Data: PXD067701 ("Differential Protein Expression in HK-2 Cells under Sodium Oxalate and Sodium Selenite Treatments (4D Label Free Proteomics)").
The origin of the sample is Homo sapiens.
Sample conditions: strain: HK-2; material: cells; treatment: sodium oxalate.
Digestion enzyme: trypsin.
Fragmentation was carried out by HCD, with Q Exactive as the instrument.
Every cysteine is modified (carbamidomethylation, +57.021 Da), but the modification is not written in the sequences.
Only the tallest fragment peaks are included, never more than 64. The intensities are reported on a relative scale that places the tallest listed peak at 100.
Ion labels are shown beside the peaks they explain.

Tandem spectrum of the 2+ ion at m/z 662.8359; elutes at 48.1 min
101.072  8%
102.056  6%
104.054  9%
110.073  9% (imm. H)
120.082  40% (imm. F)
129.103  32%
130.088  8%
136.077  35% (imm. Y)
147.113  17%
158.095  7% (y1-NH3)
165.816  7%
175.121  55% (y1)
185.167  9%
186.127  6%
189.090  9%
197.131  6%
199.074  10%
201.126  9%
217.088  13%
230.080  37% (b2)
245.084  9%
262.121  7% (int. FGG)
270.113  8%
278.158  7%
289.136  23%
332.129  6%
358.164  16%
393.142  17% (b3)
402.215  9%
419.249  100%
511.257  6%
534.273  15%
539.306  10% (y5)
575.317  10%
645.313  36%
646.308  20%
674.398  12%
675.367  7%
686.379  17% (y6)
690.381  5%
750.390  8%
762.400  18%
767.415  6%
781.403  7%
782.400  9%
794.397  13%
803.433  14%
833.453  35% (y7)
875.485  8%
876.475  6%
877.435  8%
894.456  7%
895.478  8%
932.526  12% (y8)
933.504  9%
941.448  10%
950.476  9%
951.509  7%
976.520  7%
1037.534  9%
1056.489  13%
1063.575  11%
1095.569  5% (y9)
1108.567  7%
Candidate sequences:
  DNYVFFGGHIR | near certain, 99%
Modified residues: none
Precursor error: +16.0 ppm
Explained intensity: 31%
Backbone bonds with an ion: 6 of 10
Taxon: Homo sapiens
Measured neutral mass: 1323.657 Da
Cleavage: one end was not made by the enzyme